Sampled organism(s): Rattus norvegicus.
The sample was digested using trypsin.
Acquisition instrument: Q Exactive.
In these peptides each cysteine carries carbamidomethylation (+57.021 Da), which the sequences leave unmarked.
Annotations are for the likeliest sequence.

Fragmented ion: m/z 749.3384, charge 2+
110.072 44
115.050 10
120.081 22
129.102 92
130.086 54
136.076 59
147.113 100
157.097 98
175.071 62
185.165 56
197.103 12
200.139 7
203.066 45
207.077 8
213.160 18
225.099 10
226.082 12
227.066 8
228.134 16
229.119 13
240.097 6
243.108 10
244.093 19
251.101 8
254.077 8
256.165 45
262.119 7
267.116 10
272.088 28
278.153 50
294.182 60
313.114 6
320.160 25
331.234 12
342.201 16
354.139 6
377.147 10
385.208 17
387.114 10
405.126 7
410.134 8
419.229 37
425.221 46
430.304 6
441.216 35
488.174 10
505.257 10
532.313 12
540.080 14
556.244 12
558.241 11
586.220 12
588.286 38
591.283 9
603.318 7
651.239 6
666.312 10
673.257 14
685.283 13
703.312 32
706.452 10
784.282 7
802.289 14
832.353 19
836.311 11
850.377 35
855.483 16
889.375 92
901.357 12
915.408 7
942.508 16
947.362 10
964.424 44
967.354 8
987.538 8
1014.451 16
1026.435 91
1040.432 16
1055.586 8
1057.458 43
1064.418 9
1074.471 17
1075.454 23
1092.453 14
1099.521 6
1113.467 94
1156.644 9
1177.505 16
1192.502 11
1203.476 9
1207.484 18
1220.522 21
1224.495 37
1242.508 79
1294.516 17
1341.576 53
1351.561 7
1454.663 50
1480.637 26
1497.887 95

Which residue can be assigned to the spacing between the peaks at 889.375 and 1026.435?
They sit 137.060 apart, and that matches histidine (H) (residue mass 137.059).

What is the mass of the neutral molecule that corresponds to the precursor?
Take the m/z, subtract 1.00728, multiply what remains by 2, and you get 1496.662 Da.

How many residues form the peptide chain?
It contains 12 residues.

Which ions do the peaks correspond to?
mz,ion
147.113,y1+ +K
278.153,y2+ +M
441.216,y3+ +Y
556.244,y4+ +D
685.283,y5+ +E
832.353,y6+ +F
889.375,y7+ +G
1026.435,y8+ +H
1113.467,y9+ +S
1242.508,y10+ +E
1341.576,y11+ +V
157.097,b1+ +(carb)-L
256.165,b2+ +V
385.208,b3+ +E
1057.458,b9+
1220.522,b10+ +Y
1351.561,b11+ +M
130.086,y1-NH3+
1224.495,y10-H2O+
591.283,b5-H2O+
129.102,a1+
197.103,int. SH-CO
225.099,int. SH
229.119,int. VE
354.139,int. ESH
110.072,imm H
120.081,imm F
136.076,imm Y

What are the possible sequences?
(carb)-LVESHGFEDYMK 90%

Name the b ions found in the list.
b1, b2, b3, b9, b10 and b11.

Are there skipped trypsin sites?
Missed cleavages: none.

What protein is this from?
Fatty acid-binding protein 5 (Fabp5, P55053), residues 13 to 24.

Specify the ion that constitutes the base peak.
m/z 147.113 is y1+: the last residue (K), charge 1+.